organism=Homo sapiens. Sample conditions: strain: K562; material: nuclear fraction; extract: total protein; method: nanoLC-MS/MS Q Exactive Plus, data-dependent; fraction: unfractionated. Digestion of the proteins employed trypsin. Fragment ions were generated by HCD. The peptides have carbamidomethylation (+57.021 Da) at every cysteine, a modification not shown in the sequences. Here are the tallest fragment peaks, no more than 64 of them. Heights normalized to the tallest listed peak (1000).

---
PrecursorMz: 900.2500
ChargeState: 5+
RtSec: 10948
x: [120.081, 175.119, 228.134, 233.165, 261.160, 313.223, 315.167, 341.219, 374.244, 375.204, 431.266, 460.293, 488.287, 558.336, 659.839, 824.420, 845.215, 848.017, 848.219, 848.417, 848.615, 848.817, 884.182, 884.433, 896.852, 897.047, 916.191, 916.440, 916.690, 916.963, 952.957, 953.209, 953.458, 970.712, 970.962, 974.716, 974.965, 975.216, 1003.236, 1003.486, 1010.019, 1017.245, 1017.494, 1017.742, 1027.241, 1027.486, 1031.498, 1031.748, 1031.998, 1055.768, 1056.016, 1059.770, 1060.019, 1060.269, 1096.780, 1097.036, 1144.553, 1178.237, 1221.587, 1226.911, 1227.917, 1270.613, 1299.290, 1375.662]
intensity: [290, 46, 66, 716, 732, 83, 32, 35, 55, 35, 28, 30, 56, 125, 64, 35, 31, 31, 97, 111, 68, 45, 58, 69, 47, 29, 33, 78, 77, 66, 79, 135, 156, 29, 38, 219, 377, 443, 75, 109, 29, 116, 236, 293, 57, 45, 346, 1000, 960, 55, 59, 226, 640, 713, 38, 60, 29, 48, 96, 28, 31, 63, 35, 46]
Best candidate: LFIGGLSFETTEESLRNYYEQWGKLTDCVVMRDPASKR selected as M+1
Estimated confidence: 85%
PTMs: only the fixed ones
Molecular formula: C199H307N53O62S2
Calculated monoisotopic mass: 4495.1941 Da
Intensity explained: 27%
Cleavages seen: 12 of 37
Protein match: Heterogeneous nuclear ribonucleoproteins A2/B1 (HNRNPA2B1, P22626)
Order not fixed by the main ion series: L1-F2, S7-E9, T11-Q21, W22-K24, L25-D27, C28-D33, P34-K37
Fragment assignments:
120.081,immonium F
175.119,y1
228.134,internal IGG
233.165,a2
261.160,b2
315.167,internal GGLS
341.219,internal IGGL
374.244,b3
375.204,internal FIGG
431.266,b4
460.293,a5
488.287,b5
558.336,y5
659.839,y11 2+
824.420,y14 2+
848.017,y36 5+
848.219,y36 5+ 13C
848.417,y36 5+ 13C2
848.615,y36 5+ 13C3
1010.019,y17 2+
1144.553,y28 3+
1178.237,y29 3+
1299.290,y32 3+